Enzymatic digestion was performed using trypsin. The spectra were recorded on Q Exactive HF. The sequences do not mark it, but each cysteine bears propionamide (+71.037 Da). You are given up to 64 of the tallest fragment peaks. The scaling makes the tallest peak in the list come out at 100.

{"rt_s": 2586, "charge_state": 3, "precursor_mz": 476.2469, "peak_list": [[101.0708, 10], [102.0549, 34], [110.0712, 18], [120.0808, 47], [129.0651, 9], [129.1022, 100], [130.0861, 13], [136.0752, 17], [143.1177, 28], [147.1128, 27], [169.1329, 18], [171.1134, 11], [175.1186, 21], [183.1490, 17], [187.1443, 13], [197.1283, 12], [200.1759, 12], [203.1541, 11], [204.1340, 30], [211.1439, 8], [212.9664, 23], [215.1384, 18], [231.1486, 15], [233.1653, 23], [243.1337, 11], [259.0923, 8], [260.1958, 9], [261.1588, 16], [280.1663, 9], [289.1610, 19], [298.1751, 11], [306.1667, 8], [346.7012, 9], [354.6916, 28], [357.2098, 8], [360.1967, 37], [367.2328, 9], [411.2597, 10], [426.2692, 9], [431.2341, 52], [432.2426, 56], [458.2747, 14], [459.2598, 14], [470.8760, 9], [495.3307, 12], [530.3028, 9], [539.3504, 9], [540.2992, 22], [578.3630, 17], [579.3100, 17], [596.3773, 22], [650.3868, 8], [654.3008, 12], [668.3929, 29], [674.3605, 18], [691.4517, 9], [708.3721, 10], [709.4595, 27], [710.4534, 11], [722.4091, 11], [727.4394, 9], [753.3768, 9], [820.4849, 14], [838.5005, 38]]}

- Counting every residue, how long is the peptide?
  Length: 16 residues.

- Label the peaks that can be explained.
  175.1186 y1 | 289.1610 y3 | 360.1967 y4 | 431.2341 y5 | 530.3028 y6 | 674.3605 y8 | 129.0651 b2 | 654.3008 b7 | 753.3768 b8 | 101.0708 a2 | 102.0549 immonium E

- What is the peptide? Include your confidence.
  AGEEPLGVGSVAAGGR
Confidence in the match: 99%

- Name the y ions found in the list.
  y1, y3, y4, y5, y6 and y8.